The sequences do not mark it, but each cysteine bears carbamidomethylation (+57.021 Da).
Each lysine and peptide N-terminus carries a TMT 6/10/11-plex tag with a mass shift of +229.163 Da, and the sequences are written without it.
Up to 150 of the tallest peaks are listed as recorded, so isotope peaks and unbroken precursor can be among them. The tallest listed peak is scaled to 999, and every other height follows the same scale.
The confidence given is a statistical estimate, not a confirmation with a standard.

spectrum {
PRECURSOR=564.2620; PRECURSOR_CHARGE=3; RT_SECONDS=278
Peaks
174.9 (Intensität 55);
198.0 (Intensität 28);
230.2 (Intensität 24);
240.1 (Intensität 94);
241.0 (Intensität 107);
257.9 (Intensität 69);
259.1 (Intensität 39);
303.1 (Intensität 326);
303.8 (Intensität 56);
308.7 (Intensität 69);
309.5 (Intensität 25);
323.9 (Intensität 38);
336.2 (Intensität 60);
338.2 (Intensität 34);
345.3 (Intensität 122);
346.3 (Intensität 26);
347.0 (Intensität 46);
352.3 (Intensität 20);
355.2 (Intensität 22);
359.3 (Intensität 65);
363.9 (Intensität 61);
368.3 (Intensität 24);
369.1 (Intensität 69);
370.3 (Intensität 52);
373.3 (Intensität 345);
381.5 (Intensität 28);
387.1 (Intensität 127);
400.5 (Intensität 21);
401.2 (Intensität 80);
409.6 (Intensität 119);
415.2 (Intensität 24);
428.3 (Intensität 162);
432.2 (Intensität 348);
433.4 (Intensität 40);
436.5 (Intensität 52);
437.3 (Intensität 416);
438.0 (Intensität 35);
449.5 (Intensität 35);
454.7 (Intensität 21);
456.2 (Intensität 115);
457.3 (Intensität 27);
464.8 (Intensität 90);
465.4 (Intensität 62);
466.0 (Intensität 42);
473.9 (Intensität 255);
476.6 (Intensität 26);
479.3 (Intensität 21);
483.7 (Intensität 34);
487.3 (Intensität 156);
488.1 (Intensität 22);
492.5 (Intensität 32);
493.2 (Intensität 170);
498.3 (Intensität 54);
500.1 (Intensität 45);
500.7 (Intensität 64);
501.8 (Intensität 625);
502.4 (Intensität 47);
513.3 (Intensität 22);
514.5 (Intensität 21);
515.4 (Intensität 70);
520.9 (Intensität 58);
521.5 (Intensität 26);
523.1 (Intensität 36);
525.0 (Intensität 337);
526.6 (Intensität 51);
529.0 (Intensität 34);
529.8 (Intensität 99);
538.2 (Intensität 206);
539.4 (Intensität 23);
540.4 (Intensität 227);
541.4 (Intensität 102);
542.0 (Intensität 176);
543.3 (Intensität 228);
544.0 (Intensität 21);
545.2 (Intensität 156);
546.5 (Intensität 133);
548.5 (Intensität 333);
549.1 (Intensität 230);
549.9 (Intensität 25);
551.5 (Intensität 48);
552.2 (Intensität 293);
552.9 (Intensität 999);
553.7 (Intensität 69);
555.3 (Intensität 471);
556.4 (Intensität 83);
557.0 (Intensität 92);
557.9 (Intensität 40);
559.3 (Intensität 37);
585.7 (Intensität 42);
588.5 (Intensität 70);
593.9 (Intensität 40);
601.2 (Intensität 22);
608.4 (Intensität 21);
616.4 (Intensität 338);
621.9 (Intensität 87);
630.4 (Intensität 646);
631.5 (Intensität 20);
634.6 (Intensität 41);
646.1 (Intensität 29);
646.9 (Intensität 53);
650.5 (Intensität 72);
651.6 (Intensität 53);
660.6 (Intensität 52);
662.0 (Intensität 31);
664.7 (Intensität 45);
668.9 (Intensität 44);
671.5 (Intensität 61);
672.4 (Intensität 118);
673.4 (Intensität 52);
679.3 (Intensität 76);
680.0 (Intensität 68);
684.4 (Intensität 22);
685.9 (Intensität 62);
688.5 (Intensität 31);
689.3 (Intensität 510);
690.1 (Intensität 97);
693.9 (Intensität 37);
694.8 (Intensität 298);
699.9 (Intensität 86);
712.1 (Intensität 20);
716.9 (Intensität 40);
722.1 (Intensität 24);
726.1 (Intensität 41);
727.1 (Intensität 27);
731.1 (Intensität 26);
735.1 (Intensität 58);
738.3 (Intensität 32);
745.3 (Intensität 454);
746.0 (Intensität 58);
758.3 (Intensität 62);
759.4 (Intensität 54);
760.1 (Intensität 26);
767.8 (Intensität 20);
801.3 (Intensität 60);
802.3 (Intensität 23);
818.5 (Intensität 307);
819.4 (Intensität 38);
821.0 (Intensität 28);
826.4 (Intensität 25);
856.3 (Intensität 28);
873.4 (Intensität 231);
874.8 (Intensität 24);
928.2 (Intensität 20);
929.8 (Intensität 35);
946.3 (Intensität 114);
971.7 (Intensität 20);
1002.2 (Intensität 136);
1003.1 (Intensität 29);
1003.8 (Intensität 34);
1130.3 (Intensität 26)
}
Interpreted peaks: y2 (303.1) | y3 (432.2) | y5 (689.3) | y5++ (345.3) | y6 (818.5) | y6++ (409.6) | y7 (946.3) | y7++ (473.9) | y8++ (538.2) | b2 (487.3) | b3 (616.4) | b4 (745.3) | b4++ (373.3) | b5 (873.4) | b5++ (437.3) | b6++ (501.8) | b8++ (630.4) | b9++ (694.8) | y4-H2O (543.3) | y7-H2O++ (464.8) | b5-H2O++ (428.3) | y3 isotope (433.4) | y5 isotope (690.1) | y6 isotope (819.4)
Best hit: EQEEQEQEEQR (firm)
Cleavages seen: 7 of 10
Organism: Mus musculus
Residues whose order the peaks leave open: E1-Q2, Q7-E8, Q10-R11

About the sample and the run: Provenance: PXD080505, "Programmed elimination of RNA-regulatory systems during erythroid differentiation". Species in the dataset: Homo sapiens and Mus musculus. Sorted reticulocytes lysed in urea, reduced/alkylated, chloroform-methanol precipitated, Trypsin/LysC digested, TMT labeled, pooled, basic pH reversed-phase fractionated (12 fractions), nanoLC on Accucore C18, Orbitrap Lumos/Ascend with FAIMS in SPS-MS3 mode. Cleaved with trypsin. Fragmentation mode: CID. Fragment m/z values are accurate only to about 0.5.